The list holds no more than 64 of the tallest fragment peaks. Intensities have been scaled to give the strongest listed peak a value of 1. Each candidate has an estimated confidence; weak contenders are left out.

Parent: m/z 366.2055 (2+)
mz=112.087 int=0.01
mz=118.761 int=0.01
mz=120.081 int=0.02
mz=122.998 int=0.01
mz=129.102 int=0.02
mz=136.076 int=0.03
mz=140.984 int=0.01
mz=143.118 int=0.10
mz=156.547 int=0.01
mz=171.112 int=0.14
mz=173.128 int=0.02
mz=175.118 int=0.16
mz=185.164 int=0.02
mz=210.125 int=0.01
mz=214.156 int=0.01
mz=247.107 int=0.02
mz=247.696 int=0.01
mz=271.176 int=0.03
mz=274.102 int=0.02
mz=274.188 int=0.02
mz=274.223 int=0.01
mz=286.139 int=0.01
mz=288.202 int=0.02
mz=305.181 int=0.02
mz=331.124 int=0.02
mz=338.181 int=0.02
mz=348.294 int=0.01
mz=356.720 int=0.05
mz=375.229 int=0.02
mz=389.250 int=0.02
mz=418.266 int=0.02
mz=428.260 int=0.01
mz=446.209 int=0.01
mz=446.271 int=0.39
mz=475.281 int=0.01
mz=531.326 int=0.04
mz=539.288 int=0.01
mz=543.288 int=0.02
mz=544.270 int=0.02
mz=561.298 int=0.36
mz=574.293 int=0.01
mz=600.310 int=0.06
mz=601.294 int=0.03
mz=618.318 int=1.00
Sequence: LGDGTLR
Probability correct: 50%
Other contenders: LGDGTIR (confidence 50%)
Peak annotations for the leading candidate: 175.118 (y1), 288.202 (y2), 389.250 (y3), 446.271 (y4), 561.298 (y5), 618.318 (y6), 171.112 (b2), 286.139 (b3), 271.176 (y2-NH3), 428.260 (y4-H2O), 543.288 (y5-H2O), 544.270 (y5-NH3), 600.310 (y6-H2O), 601.294 (y6-NH3), 143.118 (a2), 274.102 (internal DGT), 331.124 (internal GDGT), 112.087 (Imm-R-NH3)

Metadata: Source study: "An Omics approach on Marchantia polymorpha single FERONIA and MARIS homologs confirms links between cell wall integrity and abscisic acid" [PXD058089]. The sample under study is from Marchantia polymorpha. Sample details: run type: fraction series; material: thallus with rhizoids; pooled conditions: Tak-1, Tak-2, Mpfer-1, Mpmri-1; extract: strong cation exchange fractionation; fraction: SCX fraction 7. Digestion was done with trypsin. Precursors were fragmented using HCD; instrument: Q Exactive Plus.